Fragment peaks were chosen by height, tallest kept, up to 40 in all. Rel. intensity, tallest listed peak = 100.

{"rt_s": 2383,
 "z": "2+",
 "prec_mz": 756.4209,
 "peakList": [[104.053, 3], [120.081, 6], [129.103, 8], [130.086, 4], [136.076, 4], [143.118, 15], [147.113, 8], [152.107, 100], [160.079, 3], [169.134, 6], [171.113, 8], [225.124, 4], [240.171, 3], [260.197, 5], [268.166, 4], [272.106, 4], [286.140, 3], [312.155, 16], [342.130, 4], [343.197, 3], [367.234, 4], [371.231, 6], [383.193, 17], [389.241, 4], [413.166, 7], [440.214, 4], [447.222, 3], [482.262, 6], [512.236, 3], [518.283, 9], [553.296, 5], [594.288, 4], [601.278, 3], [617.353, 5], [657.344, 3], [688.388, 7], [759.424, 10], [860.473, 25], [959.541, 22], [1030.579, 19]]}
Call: GIDK(cr)AVTAAVEELK - 0.99
Share of listed intensity explained: 57%
Bond coverage: 12 of 13
Protein's organism: Escherichia coli
Neutral mass: 1510.827 Da
Identified fragments:
129.103 y1-18
130.086 y1-17
143.118 a2
147.113 y1
171.113 b2
240.171 internal K(cr)A-28
260.197 y2
268.166 internal K(cr)A
286.140 b3
312.155 internal DK(cr)
343.197 internal AVTA
367.234 internal K(cr)AV
371.231 y3-18
383.193 internal DK(cr)A
389.241 y3
482.262 b4
518.283 y4
553.296 b5
617.353 y5
688.388 y6
759.424 y7
860.473 y8
959.541 y9
1030.579 y10

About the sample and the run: The sample is from Escherichia coli. The study asks whether lysine crotonylation occurs in Escherichia coli and how the crotonyltransferase YjgM affects polymyxin resistance through crotonylation of PmrA. Crotonylated peptides were enriched from whole-cell protein digests and analysed by LC-MS/MS. Only one wild-type run is deposited here. Recorded for this sample: material: whole-cell protein; genotype: wild type; extract: crotonyl-lysine peptide enrichment. Proteins were digested with trypsin. Mass spectrometer: Q Exactive. Fragmentation method: HCD.